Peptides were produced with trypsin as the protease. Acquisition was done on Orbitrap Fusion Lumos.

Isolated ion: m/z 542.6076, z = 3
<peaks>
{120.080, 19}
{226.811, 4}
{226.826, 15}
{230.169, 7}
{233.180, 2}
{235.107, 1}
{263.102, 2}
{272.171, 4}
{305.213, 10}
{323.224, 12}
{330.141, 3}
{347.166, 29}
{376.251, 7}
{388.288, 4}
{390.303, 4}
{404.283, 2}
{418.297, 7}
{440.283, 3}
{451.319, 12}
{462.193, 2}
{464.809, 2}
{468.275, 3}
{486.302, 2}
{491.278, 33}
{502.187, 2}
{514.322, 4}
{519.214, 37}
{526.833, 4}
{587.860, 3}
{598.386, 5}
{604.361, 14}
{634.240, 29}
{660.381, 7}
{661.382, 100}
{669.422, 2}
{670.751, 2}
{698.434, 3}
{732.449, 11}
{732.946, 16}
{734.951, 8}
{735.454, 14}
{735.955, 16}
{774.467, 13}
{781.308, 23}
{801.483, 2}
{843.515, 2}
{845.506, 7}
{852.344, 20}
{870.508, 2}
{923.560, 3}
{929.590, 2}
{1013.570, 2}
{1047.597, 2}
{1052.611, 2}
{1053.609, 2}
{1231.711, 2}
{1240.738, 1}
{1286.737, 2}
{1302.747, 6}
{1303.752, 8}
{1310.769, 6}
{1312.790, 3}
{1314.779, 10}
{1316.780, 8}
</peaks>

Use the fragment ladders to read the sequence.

Precursor record: m/z 542.6076 | charge 3+ | neutral mass 1624.801 Da.

y series, read from the C-terminus, starting from water plus a proton (19.018):
y ion 347.166: +328.148 = an unread stretch
y ion 462.193: +115.027 = D
y ion 519.214: +57.021 = G
y ion 634.240: +115.026 = D
y ion 781.308: +147.068 = F
y ion 852.344: +71.036 = A
End of the y ladder to MH+: 773.46 = an unread stretch

Reading the b ions from the N-terminus, with a proton (1.007) as the start:
b1 376.251: +375.244 = A with the terminal +304.21
b2 491.278: +115.027 = D
b3 604.361: +113.083 = L/I
b4 661.382: +57.021 = G
b5 774.467: +113.085 = L/I
b6 845.506: +71.039 = A

These steps get as far as [TMTpro]-ADLGLAFDGD(328.148 Da), leaving the gaps open. Each L may be isoleucine.

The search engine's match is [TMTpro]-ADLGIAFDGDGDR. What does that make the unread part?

328.148 = GDR (calculated 328.150)
Peptide mass: 1624.802 Da (calculated).

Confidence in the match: high
Fragment assignments: 347.166 y3 | 462.193 y4 | 519.214 y5 | 634.240 y6 | 781.308 y7 | 852.344 y8 | 376.251 b1 | 491.278 b2 | 604.361 b3 | 661.382 b4 | 774.467 b5 | 845.506 b6 | 330.141 y3-NH3 | 502.187 y5-NH3 | 235.107 internal FD-CO | 263.102 internal FD | 120.080 imm F | 305.213 cleaved tag